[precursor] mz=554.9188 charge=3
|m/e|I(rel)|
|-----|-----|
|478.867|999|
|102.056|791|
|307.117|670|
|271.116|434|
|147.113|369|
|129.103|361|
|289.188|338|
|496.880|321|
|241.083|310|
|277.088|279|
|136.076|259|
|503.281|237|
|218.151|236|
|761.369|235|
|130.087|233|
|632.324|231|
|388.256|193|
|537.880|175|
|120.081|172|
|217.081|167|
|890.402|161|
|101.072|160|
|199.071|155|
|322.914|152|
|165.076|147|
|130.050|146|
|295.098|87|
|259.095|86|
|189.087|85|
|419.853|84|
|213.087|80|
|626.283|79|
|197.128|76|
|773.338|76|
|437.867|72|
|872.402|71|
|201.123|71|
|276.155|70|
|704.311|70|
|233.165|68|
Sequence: QALDSEEEEEDVAAK
Confidence: firm
Chemical formula: C67H107N17O32
Monoisotopic mass: 1661.7268 Da
From protein: Reticulophagy regulator 2 (RETREG2, Q8NC44)
Location: 381-395
Residues the ladder does not order: Q1-E7
Peak labels: 101.072 = a1, 102.056 = imm(E), 129.103 = y1-18, 130.087 = y1-17, 147.113 = y1, 201.123 = y2-17, 218.151 = y2, 289.188 = y3, 388.256 = y4, 503.281 = y5, 626.283 = b6-18, 632.324 = y6, 761.369 = y7, 773.338 = b7, 872.402 = y8-18, 890.402 = y8

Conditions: Taxonomy: Homo sapiens. The sample: material: colorectal tissue, microdissected cells (FFPE); clinical group: normal mucosa. The sample was digested using trypsin. The data were collected using HCD fragmentation.